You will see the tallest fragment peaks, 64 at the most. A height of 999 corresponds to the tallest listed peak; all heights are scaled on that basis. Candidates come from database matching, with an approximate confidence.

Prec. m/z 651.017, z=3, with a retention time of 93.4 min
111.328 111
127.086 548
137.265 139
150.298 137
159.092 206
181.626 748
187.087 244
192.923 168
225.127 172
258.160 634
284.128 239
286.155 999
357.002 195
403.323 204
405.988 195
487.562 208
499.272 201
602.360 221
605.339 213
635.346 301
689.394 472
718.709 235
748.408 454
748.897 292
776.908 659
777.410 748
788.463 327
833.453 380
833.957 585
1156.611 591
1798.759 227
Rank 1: VWLGPELGSSHVSGLSLGR
Conf.: 0.90
Mods: none
Chemical formula: C87H139N25O26
Explained intensity: 60%
Neutral mass: 1950.029 Da
Peak assignments: 602.36 y6, 689.39 y7, 788.46 y8, 1156.61 y12, 635.35 y13^2, 748.41 y15^2, 776.91 y16^2, 833.45 y17^2, 286.16 b2, 258.16 a2, 159.09 imm(W), 777.41 y16^2+i, 833.96 y17^2+i

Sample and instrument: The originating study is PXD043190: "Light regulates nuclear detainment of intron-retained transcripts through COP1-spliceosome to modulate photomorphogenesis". This one is from Arabidopsis thaliana. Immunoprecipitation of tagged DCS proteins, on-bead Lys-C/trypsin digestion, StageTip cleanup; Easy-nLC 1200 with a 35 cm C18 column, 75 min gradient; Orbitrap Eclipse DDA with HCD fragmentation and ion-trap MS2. Experimental condition: genotype: DCS3 overexpression (HA tag); treatment: immunoprecipitation bait DCS3 (HA tag). The enzyme used for digestion was trypsin. For these spectra the fragmentation method was HCD.